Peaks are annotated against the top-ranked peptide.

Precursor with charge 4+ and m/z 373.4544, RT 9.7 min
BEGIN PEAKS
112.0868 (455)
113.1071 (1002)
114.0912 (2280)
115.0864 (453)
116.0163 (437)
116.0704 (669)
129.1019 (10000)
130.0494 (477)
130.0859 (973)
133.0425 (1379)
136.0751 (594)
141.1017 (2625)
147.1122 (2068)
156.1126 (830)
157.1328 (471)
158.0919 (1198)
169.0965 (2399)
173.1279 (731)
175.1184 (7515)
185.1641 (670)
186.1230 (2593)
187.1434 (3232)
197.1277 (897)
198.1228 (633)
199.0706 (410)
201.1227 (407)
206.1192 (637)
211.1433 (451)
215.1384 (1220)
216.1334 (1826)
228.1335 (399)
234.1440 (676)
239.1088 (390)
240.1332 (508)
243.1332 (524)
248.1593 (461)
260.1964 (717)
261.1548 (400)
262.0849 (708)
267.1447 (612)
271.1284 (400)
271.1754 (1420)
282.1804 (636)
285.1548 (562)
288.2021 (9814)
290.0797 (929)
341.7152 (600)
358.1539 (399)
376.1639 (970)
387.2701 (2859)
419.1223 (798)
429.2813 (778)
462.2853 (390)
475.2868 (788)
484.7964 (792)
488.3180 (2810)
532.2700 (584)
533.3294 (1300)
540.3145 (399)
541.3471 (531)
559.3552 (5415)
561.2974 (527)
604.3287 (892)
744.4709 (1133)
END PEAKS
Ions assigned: 175.1184 y1 | 288.2021 y2 | 387.2701 y3 | 488.3180 y4 | 559.3552 y5 | 744.4709 y6 | 429.2813 y7++ | 216.1334 b2 | 376.1639 b3 | 158.0919 y1-NH3 | 271.1754 y2-NH3 | 541.3471 y5-H2O | 484.7964 y8-H2O++ | 198.1228 b2-H2O | 358.1539 b3-H2O | 173.1279 int. TV-CO | 201.1227 int. TV | 215.1384 int. EI-CO | 243.1332 int. EI | 262.0849 int. C(+57.02)E-CO | 290.0797 int. C(+57.02)E | 419.1223 int. C(+57.02)EE | 112.0868 imm(R-NH3) | 133.0425 imm(C(cam))
Peptide matches:
* SKC(+57.02)EEIK(+57.02)ATVIR: strong
PTMs: carbamidomethylation on C3 and carbamidomethylation on K7
Monoisotopic mass: 1489.7923 Da
Precursor mass error: -2.5 ppm
Precursor neutral mass: 1489.788 Da
Residues whose order the peaks leave open: S1-K2

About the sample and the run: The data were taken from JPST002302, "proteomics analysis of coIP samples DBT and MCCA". The sample analysed here came from Mus musculus. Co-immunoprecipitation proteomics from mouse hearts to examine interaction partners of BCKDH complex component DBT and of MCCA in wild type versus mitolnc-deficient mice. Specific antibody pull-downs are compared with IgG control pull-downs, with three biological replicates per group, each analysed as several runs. Experimental condition: treatment: anti-MCCA antibody pull-down. The proteins were cleaved with trypsin. Fragmentation by HCD; spectra measured on Q Exactive.